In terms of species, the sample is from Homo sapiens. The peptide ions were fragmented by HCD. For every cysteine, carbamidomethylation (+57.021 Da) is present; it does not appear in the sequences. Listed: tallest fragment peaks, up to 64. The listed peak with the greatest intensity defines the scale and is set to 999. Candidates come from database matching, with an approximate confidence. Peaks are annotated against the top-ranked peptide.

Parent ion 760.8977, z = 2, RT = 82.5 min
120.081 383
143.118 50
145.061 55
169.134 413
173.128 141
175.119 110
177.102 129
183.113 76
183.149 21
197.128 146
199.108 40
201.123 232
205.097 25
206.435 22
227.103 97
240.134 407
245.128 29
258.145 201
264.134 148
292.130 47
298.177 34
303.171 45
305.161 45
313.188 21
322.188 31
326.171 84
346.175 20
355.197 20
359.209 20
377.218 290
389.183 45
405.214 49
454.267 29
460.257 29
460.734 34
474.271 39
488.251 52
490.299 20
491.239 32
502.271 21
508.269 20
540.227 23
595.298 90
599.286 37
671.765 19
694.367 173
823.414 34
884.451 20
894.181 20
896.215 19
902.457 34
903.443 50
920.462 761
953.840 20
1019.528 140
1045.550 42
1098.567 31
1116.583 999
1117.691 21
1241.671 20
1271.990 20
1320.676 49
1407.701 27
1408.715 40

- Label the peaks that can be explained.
  120.081 is F immonium; 145.061 is SG internal; 169.134 is PV-CO internal; 173.128 is a_2; 175.119 is y_1; 177.102 is GF-CO internal; 183.113 is b_2-H2O; 197.128 is PV internal; 199.108 is PE-CO internal; 201.123 is b_2; 205.097 is GF internal; 227.103 is PE internal; 240.134 is b_3-H2O; 245.128 is FP internal; 258.145 is b_3; 292.130 is SGF internal; 305.161 is y_2-NH3; 322.188 is y_2; 326.171 is VPE internal; 377.218 is a_4; 389.183 is SGFP internal; 405.214 is b_4; 460.734 is y_7++; 474.271 is a_5; 491.239 is y_3-NH3; 502.271 is b_5; 508.269 is y_3; 595.298 is y_4; 599.286 is PEVSW internal; 694.367 is y_5; 823.414 is y_6; 902.457 is y_7-H2O; 903.443 is y_7-NH3; 920.462 is y_7; 1019.528 is y_8; 1098.567 is y_9-H2O; 1116.583 is y_9; 1320.676 is y_11; 1407.701 is y_12; 1408.715 is y_12 iso1

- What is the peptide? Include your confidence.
  #1 ISGFPVPEVSWFR - 99%